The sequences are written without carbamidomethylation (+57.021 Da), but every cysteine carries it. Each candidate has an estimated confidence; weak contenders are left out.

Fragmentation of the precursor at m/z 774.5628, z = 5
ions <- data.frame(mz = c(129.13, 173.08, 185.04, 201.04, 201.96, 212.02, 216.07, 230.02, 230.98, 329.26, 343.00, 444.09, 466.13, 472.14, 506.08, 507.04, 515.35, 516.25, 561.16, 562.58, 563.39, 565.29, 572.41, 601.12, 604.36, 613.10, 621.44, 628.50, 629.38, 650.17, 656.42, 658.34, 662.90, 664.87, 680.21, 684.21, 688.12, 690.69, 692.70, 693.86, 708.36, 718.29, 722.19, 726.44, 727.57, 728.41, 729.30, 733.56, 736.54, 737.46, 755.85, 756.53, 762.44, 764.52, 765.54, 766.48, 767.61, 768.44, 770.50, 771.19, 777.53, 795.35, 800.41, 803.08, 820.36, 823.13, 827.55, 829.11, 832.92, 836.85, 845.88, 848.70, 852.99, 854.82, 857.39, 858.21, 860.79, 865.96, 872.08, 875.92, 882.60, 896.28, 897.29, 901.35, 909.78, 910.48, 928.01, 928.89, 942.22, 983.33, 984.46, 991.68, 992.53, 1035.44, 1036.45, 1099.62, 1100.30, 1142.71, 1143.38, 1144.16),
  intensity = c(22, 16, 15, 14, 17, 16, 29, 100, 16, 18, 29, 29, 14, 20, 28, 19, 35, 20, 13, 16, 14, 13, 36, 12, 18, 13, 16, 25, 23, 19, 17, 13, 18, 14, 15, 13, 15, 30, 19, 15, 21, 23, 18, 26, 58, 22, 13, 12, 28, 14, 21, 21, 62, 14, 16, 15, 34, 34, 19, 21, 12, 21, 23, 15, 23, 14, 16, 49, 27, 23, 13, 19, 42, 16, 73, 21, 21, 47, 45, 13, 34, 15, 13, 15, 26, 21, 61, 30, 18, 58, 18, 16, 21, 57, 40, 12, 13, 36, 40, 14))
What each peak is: 506.08: y5; 680.21: y7; 795.35: y8; 896.28: y9; 983.33: y10; 664.87: y13^2+; 708.36: y14^2+; 820.36: y16^2+; 928.01: y18^2+; 1035.44: y20^2+; 1099.62: y21^2+; 762.44: y22^3+; 829.11: y24^3+; 230.02: b2; 343.00: b3; 444.09: b4; 472.14: b8^2+; 572.41: b10^2+; 216.07: y2-H2O; 212.02: b2-H2O; 201.96: a2; 1142.71: y32^3+ or y22^2+; 771.19: precursor-H2O^5+; 984.46: y10 isotope
Likeliest peptide: DNLTPHQHSLLQSLSQSQSQSHSHAHSTDSSQSGSK
Assignment confidence: firm, 99%
Elemental formula: C156H246N54O62 | Calculated mass: 3867.7757 Da | Mass error: +0.5 ppm | Cleavages seen: 18 of 35 | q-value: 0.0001 | Protein's organism: Drosophila melanogaster | Order not shown by the fragments: D1-N2, P5-H8, S9-L10, L11-Q12, S13-L14, S17-Q18, S19-Q20, S21-H22, H24-H26, Q32-K36

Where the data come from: Species listed for the study: Drosophila melanogaster and Homo sapiens. Sample conditions: strain: S2. Peptides were generated by digestion with trypsin. Tandem mass spectra were obtained on Orbitrap Fusion. Expect fragment mass errors of up to 0.5 m/z.